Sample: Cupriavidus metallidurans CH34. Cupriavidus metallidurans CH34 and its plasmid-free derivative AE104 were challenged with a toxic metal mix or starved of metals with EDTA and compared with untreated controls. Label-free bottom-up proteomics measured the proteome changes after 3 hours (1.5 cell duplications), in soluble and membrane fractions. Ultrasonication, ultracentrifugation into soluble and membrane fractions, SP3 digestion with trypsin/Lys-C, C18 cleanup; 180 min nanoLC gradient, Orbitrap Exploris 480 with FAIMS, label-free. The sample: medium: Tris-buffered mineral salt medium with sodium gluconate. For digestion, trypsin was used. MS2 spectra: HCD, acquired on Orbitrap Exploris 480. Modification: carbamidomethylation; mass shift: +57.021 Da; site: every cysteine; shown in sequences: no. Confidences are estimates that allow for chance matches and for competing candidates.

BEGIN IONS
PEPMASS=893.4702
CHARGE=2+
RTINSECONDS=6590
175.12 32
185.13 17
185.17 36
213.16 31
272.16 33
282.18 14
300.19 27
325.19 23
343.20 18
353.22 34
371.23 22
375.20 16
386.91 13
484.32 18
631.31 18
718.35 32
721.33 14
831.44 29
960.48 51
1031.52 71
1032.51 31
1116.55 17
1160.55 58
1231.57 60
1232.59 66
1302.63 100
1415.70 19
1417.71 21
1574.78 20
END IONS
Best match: LVSAIAAEAELSNAAAER, probability 99%
Modified residues: none; Chemical formula: C75H128N22O28; Calculated mass: 1784.9268 Da; Error: -0.6 ppm; Intensity explained: 78%; Protein's organism: Cupriavidus metallidurans; Neutral mass: 1784.926 Da; Cleavage: one end was not made by the enzyme
Assigned peaks:
175.12,y1
185.13,internal-AI
185.17,a2
213.16,b2
272.16,internal-SAI
282.18,b3-H2O
300.19,b3
343.20,internal-SAIA
353.22,b4-H2O
371.23,b4
375.20,y3
484.32,b5
631.31,y6
718.35,y7
831.44,y8
960.48,y9
1031.52,y10
1160.55,y11
1231.57,y12
1302.63,y13
1415.70,y14